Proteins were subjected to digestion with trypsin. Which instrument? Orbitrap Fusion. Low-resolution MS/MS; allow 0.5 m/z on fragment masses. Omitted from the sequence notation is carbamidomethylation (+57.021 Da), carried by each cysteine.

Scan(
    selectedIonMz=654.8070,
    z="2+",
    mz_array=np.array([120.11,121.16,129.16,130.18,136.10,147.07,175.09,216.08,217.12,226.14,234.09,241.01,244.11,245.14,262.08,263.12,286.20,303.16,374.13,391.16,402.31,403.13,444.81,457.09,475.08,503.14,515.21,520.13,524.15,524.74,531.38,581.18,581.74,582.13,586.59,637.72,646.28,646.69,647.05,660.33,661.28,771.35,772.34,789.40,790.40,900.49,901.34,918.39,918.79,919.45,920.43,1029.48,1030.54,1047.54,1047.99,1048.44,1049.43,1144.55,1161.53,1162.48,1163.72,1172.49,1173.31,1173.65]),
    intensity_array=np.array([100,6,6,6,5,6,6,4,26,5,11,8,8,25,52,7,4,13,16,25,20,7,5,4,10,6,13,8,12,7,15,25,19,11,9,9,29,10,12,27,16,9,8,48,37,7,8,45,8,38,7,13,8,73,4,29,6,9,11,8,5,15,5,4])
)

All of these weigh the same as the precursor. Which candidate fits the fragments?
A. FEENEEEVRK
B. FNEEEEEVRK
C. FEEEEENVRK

Choice B, FNEEEEEVRK. Matches (b and y ions) = 11 for A, 15 for B and 7 for C.

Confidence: 99%
Explained peaks:
129.16: y1-H2O
130.18: y1-NH3
147.07: y1
234.09: a2
244.11: b2-H2O
245.14: b2-NH3
262.08: b2
286.20: y2-NH3
303.16: y2
374.13: b3-NH3
391.16: b3
402.31: y3
403.13: y3 isotope
503.14: b4-NH3
515.21: y8-H2O(2+)
520.13: b4
524.15: y8(2+)
531.38: y4
581.18: y9(2+)
660.33: y5
771.35: y6-H2O
789.40: y6
900.49: y7-H2O
901.34: y7-NH3
918.39: y7
1029.48: y8-H2O
1030.54: y8-H2O isotope
1047.54: y8
1144.55: y9-NH3 or b9-H2O
1161.53: y9
1162.48: b9